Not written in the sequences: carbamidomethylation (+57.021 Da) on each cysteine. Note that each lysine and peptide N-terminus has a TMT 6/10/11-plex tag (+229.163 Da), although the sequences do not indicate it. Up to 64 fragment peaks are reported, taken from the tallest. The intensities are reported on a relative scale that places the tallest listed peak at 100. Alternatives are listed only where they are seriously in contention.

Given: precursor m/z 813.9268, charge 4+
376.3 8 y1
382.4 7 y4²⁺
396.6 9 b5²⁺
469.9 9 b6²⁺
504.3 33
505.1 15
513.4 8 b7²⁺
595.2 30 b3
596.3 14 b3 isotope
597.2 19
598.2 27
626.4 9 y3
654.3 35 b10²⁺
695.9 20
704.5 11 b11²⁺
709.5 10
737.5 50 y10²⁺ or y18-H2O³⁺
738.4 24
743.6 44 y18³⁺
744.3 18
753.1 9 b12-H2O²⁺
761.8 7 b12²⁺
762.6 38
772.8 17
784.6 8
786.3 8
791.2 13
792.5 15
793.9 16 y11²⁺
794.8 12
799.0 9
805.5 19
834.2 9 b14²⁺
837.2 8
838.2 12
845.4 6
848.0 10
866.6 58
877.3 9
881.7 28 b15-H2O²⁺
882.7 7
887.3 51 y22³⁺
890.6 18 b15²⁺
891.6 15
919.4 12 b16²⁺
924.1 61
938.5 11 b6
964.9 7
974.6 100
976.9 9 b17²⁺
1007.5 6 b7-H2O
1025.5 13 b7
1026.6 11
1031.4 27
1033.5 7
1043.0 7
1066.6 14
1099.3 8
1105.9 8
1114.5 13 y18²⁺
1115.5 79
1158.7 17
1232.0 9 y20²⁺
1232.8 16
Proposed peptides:
1) N[Deamidated]HIPVFSPALTDGSLGDMIFFHSYK | 0.95
PTMs: deamidation on N1; Molecular formula: C146[13C]8H228N32[15N]2O41S; Mass error: +1.5 ppm; Share of listed intensity explained: 36%; Protein: Deoxyhypusine synthase (DHPS, P49366); Protein positions: 227-251; Species: Homo sapiens

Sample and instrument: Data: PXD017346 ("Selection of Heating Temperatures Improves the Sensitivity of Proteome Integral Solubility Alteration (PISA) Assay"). Sample from Homo sapiens. Sample conditions: material: cell line lysate. Proteins were proteolysed with trypsin. These are CID spectra acquired on Orbitrap Fusion. Low-resolution MS/MS; allow 0.5 m/z on fragment masses.